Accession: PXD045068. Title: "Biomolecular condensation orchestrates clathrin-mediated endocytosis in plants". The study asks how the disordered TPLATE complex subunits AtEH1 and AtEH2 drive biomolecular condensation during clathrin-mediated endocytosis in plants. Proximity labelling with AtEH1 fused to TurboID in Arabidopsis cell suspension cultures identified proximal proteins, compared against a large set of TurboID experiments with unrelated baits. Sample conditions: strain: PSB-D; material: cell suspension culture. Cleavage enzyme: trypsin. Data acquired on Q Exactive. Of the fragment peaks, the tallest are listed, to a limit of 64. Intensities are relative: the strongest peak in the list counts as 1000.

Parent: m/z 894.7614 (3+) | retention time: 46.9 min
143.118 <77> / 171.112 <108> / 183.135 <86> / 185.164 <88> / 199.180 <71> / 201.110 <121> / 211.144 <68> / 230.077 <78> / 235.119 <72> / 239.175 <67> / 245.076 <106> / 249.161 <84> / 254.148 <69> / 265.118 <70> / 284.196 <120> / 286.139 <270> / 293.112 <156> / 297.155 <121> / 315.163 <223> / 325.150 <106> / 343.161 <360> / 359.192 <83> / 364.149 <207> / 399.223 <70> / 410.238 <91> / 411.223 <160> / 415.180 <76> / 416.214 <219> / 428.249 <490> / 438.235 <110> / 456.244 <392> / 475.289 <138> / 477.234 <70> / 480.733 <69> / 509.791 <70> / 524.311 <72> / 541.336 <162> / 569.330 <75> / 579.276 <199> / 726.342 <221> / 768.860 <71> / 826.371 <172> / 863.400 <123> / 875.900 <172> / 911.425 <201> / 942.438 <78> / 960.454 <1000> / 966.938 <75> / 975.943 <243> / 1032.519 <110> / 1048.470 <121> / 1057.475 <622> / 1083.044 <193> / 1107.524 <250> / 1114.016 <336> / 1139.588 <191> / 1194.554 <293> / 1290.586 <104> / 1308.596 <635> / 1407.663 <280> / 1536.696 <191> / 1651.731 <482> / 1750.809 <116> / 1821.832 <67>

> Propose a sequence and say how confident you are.
LGDGLIYEAVDEVNSFPHFYGPDK
Posterior probability: 0.99
Lower-ranked matches: -

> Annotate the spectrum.
359.19 -> y3, 416.21 -> y4, 579.28 -> y5, 726.34 -> y6, 863.40 -> y7, 960.45 -> y8, 480.73 -> y8^2, 1107.52 -> y9, 1194.55 -> y10, 1308.60 -> y11, 1407.66 -> y12, 1536.70 -> y13, 768.86 -> y13^2, 1651.73 -> y14, 826.37 -> y14^2, 1750.81 -> y15, 875.90 -> y15^2, 1821.83 -> y16, 911.43 -> y16^2, 975.94 -> y17^2, 1057.48 -> y18^2, 1114.02 -> y19^2, 171.11 -> b2, 286.14 -> b3, 343.16 -> b4, 456.24 -> b5, 569.33 -> b6, 942.44 -> y8-H2O, 1290.59 -> y11-H2O, 966.94 -> y17-H2O^2, 1048.47 -> y18-H2O^2, 325.15 -> b4-H2O, 438.24 -> b5-H2O, 143.12 -> a2, 315.16 -> a4, 428.25 -> a5, 541.34 -> a6, 230.08 -> internal GDG, 235.12 -> internal PH, 245.08 -> internal DE, 265.12 -> internal YE-CO, 284.20 -> internal GLI, 293.11 -> internal YE, 364.15 -> internal YEA, 399.22 -> internal DGLI, 415.18 -> internal EAVD, 477.23 -> internal IYEA

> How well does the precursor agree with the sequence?
The m/z calculates to 894.7623, so the error is -1.0 ppm.